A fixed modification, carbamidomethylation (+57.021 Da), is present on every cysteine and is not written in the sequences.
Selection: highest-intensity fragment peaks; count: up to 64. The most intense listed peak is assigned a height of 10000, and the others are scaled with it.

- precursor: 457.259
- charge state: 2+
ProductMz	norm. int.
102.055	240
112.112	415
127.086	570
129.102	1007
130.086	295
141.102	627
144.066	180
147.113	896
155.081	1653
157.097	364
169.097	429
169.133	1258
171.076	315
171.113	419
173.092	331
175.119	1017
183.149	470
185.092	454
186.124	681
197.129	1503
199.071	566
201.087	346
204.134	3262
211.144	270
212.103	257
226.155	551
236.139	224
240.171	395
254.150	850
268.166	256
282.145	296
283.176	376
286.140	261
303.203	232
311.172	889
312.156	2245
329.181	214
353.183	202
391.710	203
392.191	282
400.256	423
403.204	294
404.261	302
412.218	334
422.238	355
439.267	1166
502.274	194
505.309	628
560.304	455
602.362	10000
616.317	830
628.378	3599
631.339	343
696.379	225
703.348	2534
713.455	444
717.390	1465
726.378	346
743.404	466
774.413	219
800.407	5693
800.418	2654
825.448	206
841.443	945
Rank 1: [Delta:H(2)C(2)]-LGDPTTKR (likely, 65%)
Measured neutral mass: 912.503 Da
Peak annotations:
mz,ion
112.112,a1+
169.133,a2+
175.119,y1+
197.129,b2+
312.156,b3+
404.261,y3+
505.309,y4+
602.362,y5+
717.390,y6+
774.413,y7+

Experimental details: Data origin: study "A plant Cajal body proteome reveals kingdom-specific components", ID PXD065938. The specimen is from Nicotiana benthamiana. Recorded for this sample: material: leaf nuclear fractions and isolated Cajal bodies; extract: fluorescence-activated sorted nuclei and particles, crosslink reversed; method: label-free, Orbitrap Exploris 480, top20 HCD; pooled peak list. Enzyme: trypsin. Peaks come from MaxQuant's processed lists, in which most multiply charged fragments are given as 1+.